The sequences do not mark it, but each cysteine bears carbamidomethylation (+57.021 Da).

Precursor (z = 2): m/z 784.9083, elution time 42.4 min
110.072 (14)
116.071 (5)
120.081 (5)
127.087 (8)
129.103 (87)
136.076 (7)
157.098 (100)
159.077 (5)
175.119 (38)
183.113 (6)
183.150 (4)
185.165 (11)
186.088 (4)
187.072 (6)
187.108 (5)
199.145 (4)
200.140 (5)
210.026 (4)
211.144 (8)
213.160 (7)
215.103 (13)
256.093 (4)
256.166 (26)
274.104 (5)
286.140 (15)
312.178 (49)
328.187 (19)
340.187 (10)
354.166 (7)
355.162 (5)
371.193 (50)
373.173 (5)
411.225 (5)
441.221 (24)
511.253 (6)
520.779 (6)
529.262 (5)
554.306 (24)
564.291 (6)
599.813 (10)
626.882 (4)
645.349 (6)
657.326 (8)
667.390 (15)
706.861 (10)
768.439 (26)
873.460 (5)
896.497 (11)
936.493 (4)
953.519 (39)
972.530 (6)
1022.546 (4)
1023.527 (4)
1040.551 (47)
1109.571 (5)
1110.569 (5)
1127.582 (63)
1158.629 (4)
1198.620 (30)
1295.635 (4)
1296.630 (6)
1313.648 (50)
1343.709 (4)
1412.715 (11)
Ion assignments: y1 +R at 175.119; y2 +H at 312.178; y3 +E at 441.221; y4 +L at 554.306; y5 +L at 667.390; y6 +T at 768.439; y7 +Q at 896.497; y8 +G at 953.519; y9 +S at 1040.551; y9²⁺ at 520.779; y10 +S at 1127.582; y10²⁺ at 564.291; y11 +A at 1198.620; y11²⁺ at 599.813; y12 +D at 1313.648; y12²⁺ at 657.326; y13 +V at 1412.715; y13²⁺ at 706.861; b1 +(carb)-I at 157.098; b2 +V at 256.166; b3 +D at 371.193; b5 +AS at 529.262; y8-NH3 at 936.493; y9-H2O at 1022.546; y9-NH3 at 1023.527; y10-H2O at 1109.571; y12-H2O at 1295.635; y12-NH3 at 1296.630; b5-H2O at 511.253; a1 at 129.103; internal AS at 159.077; internal GQ at 186.088; internal DA at 187.072; internal VD-CO at 187.108; internal VD at 215.103; internal DAS-H2O at 256.093; internal DAS at 274.104; internal VDA at 286.140; internal VDAS at 373.173; imm. H at 110.072; y10-H2O M+1 at 1110.569
Interpretation: (carb)-IVDASSGQTLLEHR
Certainty: 80%
Next best: none found
Precursor neutral mass: 1567.802 Da

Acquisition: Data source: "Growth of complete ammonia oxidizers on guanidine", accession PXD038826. The sample analysed here came from Candidatus Nitrospira inopinata. Cleaved with trypsin. Acquisition details: instrument Q Exactive HF, fragmentation HCD.